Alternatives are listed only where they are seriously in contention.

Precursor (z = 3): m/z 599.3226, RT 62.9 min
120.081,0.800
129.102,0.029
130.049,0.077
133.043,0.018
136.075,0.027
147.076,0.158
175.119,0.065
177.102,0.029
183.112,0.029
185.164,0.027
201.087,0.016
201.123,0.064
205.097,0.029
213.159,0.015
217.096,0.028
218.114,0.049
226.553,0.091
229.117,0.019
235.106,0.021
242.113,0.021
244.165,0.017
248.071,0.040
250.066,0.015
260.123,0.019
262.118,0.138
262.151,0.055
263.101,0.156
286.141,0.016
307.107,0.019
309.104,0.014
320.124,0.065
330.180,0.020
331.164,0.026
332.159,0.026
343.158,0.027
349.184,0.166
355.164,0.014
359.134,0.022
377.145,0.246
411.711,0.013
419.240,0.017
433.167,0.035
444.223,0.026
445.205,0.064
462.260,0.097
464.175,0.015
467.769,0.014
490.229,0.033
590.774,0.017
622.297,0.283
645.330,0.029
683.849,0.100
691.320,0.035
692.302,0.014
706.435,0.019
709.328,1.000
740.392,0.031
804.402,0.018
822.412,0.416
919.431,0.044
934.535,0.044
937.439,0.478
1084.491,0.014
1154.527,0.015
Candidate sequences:
#1 VISIRHPMPYGDLVAQ - 90%
Explained intensity: 10%; Protein: GTPase (Ferpe_0985, H9UC52); Protein positions: 154-169; Taxon: Fervidobacterium pennivorans; Cleavage: one end was not made by the enzyme
Peak annotations:
120.081,0.800 ?
129.102,0.029 ?
130.049,0.077 y(1)-NH3
133.043,0.018 ?
136.075,0.027 Imm-Y
147.076,0.158 y(1)
175.119,0.065 ?
177.102,0.029 ?
183.112,0.029 ?
185.164,0.027 a(2)
201.087,0.016 y(2)-NH3
201.123,0.064 ?
205.097,0.029 ?
213.159,0.015 b(2)
217.096,0.028 ?
218.114,0.049 y(2)
226.553,0.091 ?
229.117,0.019 ?
235.106,0.021 ?
242.113,0.021 ?
244.165,0.017 ?
248.071,0.040 ?
250.066,0.015 ?
260.123,0.019 ?
262.118,0.138 ?
262.151,0.055 ?
263.101,0.156 ?
286.141,0.016 ?
307.107,0.019 ?
309.104,0.014 ?
320.124,0.065 ?
330.180,0.020 ?
331.164,0.026 ?
332.159,0.026 ?
343.158,0.027 ?
349.184,0.166 ?
355.164,0.014 ?
359.134,0.022 ?
377.145,0.246 ?
411.711,0.013 ?
419.240,0.017 ?
433.167,0.035 ?
444.223,0.026 ?
445.205,0.064 ?
462.260,0.097 ?
464.175,0.015 ?
467.769,0.014 b(8)++
490.229,0.033 ?
590.774,0.017 ?
622.297,0.283 ?
645.330,0.029 ?
683.849,0.100 b(12)++
691.320,0.035 ?
692.302,0.014 ?
706.435,0.019 b(6)
709.328,1.000 ?
740.392,0.031 b(13)++
804.402,0.018 ?
822.412,0.416 ?
919.431,0.044 ?
934.535,0.044 b(8)
937.439,0.478 ?
1084.491,0.014 ?
1154.527,0.015 ?

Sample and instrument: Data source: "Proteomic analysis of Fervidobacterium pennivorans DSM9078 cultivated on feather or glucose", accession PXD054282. The sample was prepared from Fervidobacterium pennivorans DSM 9078. Recorded for this sample: strain: DSM 9078; genome: CP003260. Digestion was done with trypsin. Data were collected on Orbitrap Exploris 480.